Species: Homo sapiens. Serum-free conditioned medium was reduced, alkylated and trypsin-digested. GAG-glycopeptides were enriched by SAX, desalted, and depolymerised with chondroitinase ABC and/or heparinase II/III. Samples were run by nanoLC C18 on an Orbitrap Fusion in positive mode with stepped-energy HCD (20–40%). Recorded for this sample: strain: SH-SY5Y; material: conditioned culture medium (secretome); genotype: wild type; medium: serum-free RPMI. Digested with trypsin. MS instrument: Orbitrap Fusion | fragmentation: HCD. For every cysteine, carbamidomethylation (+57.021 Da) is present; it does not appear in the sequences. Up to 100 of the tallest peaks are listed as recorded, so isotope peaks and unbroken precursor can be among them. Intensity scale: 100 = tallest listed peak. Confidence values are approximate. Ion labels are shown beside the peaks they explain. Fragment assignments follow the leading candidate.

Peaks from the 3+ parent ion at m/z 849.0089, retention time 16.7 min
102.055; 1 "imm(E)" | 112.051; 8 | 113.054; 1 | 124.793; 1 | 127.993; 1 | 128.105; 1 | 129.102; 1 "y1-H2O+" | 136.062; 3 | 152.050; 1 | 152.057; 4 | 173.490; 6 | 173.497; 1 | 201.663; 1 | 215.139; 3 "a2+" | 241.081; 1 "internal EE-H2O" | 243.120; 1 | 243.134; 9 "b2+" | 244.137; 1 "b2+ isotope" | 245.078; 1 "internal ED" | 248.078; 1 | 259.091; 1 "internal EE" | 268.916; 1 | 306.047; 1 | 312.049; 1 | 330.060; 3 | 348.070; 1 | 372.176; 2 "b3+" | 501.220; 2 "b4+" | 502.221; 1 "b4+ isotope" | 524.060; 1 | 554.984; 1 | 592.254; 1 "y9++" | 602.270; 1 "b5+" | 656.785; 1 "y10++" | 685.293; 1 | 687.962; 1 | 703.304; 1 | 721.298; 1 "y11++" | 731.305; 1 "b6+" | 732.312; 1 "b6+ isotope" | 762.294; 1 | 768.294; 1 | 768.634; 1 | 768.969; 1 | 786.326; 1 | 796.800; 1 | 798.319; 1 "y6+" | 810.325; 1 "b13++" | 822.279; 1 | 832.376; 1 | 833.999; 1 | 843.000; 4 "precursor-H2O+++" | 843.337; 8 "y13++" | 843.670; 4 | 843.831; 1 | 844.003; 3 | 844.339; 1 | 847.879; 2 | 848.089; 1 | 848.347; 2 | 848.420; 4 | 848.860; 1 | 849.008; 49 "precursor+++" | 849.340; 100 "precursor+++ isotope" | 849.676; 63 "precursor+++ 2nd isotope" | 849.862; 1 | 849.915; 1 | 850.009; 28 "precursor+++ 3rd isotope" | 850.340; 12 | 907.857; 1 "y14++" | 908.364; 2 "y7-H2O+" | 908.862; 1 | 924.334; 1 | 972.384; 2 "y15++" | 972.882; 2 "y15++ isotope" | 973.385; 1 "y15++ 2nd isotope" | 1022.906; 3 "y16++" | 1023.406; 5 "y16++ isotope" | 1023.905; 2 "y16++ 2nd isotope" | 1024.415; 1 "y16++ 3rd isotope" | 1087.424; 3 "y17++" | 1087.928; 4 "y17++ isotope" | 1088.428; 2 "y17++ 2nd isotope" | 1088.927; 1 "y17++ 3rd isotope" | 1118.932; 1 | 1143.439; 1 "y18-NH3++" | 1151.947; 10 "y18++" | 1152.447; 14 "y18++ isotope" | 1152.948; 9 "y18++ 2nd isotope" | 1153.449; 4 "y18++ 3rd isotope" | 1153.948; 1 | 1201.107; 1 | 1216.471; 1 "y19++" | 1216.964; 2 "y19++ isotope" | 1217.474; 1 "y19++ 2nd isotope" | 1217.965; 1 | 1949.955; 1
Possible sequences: {"LEEETEEDEEEKEQDEDEYK": "99%"}
Modified residues: none
Calculated mass: 2544.0035 Da
Precursor mass error: +0.5 ppm
Backbone bonds with an ion: 12 of 19
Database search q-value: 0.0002
From protein: G patch domain-containing protein 11 (GPATCH11, Q8N954)
Location: 216-235
Measured neutral mass: 2544.005 Da